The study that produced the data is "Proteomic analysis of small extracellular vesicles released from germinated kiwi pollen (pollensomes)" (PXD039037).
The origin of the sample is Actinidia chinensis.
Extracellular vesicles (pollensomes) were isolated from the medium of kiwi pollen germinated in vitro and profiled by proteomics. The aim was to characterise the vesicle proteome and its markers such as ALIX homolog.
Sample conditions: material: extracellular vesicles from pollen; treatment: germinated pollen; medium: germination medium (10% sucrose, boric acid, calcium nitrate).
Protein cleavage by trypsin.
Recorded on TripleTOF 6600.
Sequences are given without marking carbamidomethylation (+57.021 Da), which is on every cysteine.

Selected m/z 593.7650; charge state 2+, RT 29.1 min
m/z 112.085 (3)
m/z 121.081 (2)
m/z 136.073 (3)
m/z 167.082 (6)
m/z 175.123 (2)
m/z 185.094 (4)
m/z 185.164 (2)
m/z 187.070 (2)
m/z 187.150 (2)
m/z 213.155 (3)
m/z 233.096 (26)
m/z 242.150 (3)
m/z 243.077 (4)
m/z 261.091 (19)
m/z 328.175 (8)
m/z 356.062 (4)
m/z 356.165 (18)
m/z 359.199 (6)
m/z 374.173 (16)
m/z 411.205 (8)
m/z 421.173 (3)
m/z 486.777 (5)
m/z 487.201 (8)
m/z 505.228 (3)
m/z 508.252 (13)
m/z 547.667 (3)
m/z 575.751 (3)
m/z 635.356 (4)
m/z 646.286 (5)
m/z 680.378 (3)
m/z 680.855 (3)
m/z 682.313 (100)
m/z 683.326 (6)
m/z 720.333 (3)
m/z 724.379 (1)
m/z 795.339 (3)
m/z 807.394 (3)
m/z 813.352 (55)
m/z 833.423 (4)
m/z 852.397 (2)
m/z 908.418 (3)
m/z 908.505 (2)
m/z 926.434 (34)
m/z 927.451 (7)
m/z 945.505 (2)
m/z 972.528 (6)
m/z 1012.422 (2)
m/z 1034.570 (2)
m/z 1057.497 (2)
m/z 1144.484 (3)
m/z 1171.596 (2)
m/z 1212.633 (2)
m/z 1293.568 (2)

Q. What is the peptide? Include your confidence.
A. EMLMSSGFER
Assignment confidence: 99%

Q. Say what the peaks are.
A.
* 508.252 = y4
* 682.313 = y6
* 813.352 = y7
* 926.434 = y8
* 1057.497 = y9
* 261.091 = b2
* 374.173 = b3
* 1012.422 = b9
* 795.339 = y7-H2O
* 908.418 = y8-H2O
* 243.077 = b2-H2O
* 356.165 = b3-H2O
* 487.201 = b4-H2O
* 233.096 = a2
* 421.173 = int SGFE

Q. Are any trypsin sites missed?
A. No missed sites.

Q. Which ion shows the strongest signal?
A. The peak at m/z 682.313 belongs to y6, i.e. the last 6 residues (SSGFER), charge 1+.

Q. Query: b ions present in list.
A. b2, b3 and b9.